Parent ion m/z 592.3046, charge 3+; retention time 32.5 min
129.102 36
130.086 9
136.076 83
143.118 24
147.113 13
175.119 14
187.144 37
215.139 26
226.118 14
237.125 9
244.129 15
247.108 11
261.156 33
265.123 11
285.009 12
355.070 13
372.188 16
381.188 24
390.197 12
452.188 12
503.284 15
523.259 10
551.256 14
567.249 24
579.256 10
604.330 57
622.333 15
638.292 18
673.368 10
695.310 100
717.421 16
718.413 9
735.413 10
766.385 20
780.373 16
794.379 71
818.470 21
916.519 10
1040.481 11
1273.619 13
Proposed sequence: (cam)-SVHADAGVYTITLENK [fair, 70%]
Observed mass: 1773.892 Da
Annotation: y1-H2O 129.102, y1-NH3 130.086, Imm-Y 136.076, y1 147.113, internal-TI-CO 187.144, internal-TI 215.139, b2-H2O 226.118, b2 244.129, y2 261.156, y3-H2O 372.188, b3 381.188, y3 390.197, y4 503.284, b5 567.249, y5 604.330, b6 638.292, b7 695.310, y6 717.421, y14 2+ 766.385, b8 794.379, y7 818.470, b10-H2O 1040.481

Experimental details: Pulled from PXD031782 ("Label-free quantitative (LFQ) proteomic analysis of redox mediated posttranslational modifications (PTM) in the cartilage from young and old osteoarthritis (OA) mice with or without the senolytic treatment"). Species: Mus musculus. Sample conditions: strain: C57BL/6; material: knee joint cartilage; health: osteoarthritis (anterior cruciate ligament transection). Cleavage enzyme: trypsin. Instrument for these spectra: Q Exactive HF.